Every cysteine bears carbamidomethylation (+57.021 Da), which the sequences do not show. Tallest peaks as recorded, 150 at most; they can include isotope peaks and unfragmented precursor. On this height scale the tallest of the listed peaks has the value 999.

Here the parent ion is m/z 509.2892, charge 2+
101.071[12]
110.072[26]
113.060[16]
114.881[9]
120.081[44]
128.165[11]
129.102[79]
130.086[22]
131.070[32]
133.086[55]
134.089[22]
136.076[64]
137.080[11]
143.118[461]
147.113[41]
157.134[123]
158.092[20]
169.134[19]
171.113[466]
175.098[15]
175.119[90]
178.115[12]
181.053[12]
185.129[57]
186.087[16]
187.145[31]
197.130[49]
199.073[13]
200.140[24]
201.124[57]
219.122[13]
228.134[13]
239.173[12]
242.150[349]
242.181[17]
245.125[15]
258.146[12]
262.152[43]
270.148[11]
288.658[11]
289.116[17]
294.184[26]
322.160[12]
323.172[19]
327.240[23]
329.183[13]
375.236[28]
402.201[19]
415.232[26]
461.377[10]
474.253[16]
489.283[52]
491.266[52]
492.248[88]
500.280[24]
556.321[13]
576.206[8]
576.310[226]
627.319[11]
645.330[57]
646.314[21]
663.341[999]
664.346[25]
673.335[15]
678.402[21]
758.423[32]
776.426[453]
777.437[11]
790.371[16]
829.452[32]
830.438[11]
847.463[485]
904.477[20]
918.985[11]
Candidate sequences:
1. GLALSSNISR (prob. 0.99)
Modified residues: none; Chemical formula: C42H76N14O15; Calculated monoisotopic mass: 1016.5615 Da; Precursor mass error: +2.3 ppm; Bond coverage: 8 of 9; Organism: Saccharomyces cerevisiae; Peptide ends: one end was not made by the enzyme; Order not shown by the fragments: G1-L2
Peak identities:
- 663.341: y6
- 847.463: y8
- 171.113: b2
- 143.118: a2
- 776.426: y7
- 242.150: b3
- 576.310: y5
- 157.134: int(LA-28)
- 175.119: y1
- 185.129: int(LA)
- 201.124: int(LS)
- 645.330: y6-18
- 489.283: y4
- 262.152: y2
- 829.452: y8-18
- 375.236: y3
- 415.232: y8-18^2
- 664.346: y6 M+1
- 500.280: precursor-18^2
- 200.140: int(NI-28)
- 646.314: y6-17
- 158.092: y1-17
- 323.172: y6-18^2
- 402.201: int(LSSN)
- 289.116: int(SSN)
- 245.125: y2-17
- 228.134: int(NI)
- 288.658: y5^2
- 830.438: y8-17

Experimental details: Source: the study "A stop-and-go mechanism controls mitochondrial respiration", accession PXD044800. The biological source of the sample is Saccharomyces cerevisiae. Conditions of this sample: material: mitochondria. Protease: trypsin. Mass spectrometer used: Orbitrap Exploris 480.